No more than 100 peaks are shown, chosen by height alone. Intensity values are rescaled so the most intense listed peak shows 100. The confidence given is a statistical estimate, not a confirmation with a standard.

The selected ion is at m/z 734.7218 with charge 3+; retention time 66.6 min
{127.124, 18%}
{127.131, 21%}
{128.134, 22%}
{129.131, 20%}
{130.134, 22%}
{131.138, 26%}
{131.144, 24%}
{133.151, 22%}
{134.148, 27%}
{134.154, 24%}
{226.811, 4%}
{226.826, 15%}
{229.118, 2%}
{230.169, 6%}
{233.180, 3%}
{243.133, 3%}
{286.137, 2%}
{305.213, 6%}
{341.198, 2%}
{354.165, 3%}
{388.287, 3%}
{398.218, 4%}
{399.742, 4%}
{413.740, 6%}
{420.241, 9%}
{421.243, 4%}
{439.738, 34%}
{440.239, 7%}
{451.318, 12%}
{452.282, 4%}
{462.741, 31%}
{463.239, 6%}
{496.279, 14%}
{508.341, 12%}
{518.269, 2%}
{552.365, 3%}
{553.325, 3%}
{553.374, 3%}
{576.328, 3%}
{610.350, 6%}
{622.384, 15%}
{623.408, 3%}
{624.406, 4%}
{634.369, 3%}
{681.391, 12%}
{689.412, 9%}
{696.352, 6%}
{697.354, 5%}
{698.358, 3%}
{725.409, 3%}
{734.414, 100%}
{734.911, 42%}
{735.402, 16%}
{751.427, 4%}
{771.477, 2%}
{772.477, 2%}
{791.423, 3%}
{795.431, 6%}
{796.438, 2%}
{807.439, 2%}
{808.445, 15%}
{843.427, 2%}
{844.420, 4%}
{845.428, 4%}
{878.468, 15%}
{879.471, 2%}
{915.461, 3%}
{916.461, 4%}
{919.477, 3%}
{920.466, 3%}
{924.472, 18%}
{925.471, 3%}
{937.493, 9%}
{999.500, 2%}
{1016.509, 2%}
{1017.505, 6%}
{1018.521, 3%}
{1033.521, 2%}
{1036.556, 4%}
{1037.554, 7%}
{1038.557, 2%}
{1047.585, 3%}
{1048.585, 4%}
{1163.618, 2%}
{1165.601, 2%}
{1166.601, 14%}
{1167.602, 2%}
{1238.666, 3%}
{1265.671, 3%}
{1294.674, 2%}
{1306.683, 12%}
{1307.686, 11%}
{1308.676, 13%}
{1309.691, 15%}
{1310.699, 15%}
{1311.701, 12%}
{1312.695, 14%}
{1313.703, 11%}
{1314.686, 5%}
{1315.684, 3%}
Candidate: (tmtpro)-FTGANT(fo)LEVEGENGK(tmtpro) (good)
Modified residues: a TMTpro tag on the N-terminus, formylation on T6 and a TMTpro tag on K15 | Elemental formula: C83[13C]14H154N20[15N]4O33 | Backbone bonds with an ion: 14 of 14 | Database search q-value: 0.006 | Precursor neutral mass: 2201.144 Da | Residues the ladder does not order: none
Assignments: {"127.124": "reporter", "127.131": "reporter", "128.134": "reporter", "129.131": "reporter", "130.134": "reporter", "131.138": "reporter", "131.144": "reporter", "133.151": "reporter", "134.148": "reporter", "134.154": "reporter", "286.137": "VEG internal", "305.213": "tag ion", "451.318": "y1", "452.282": "b1", "508.341": "y2", "553.325": "b2", "610.350": "b3", "622.384": "y3", "681.391": "b4", "751.427": "y4", "791.423": "y5-NH3", "795.431": "b5", "796.438": "b5 isotope", "808.445": "y5", "919.477": "y6-H2O", "920.466": "y6-NH3", "924.472": "b6", "925.471": "b6 isotope", "937.493": "y6", "1036.556": "y7", "1037.554": "b7", "1038.557": "b7 isotope", "1165.601": "y8", "1166.601": "b8", "1167.602": "b8 isotope", "1265.671": "b9"}

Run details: The proteins were cleaved with trypsin. Note that the instrument was Orbitrap Fusion Lumos.